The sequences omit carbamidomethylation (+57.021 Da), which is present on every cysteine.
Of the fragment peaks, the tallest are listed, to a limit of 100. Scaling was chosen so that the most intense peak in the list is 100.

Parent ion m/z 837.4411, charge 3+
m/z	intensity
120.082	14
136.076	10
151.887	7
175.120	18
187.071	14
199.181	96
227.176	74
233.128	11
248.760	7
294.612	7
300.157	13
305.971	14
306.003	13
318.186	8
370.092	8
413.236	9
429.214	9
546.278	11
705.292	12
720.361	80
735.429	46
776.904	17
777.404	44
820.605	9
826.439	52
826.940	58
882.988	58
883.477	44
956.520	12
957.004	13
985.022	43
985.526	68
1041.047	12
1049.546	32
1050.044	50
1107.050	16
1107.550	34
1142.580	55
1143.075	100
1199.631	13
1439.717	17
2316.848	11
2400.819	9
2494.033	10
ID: ILADEGFIVLPYMTPDLYAGRR (confidence 99%)
Modifications: none
Formula: C116H180N28O32S
Calculated mass: 2509.3039 Da
Backbone bonds with an ion: 10 of 21
Marked peaks: [(1143.075, "y20^2 13C"), (199.181, "a2"), (720.361, "y12^2"), (227.176, "b2"), (985.526, "y17^2 13C"), (826.940, "y14^2 13C"), (882.988, "y15^2"), (1142.580, "y20^2"), (826.439, "y14^2"), (1050.044, "y18^2 13C"), (735.429, "y6"), (985.022, "y17^2"), (1049.546, "y18^2"), (175.120, "y1"), (776.904, "y13^2"), (1439.717, "y12"), (120.082, "Imm-F"), (187.071, "internal AD"), (300.157, "internal LAD"), (956.520, "y16^2"), (705.292, "internal PYMTPD"), (136.076, "Imm-Y")]

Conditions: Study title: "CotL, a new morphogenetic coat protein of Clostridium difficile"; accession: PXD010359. This one is from Clostridioides difficile 630. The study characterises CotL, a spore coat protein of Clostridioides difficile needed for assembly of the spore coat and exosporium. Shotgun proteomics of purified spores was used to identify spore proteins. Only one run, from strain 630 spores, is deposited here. Experimental condition: strain: 630; material: spores; extract: total spore proteins, urea 8 M. The protease used was trypsin. Peptides were fragmented with HCD and the spectra were recorded on Q Exactive HF.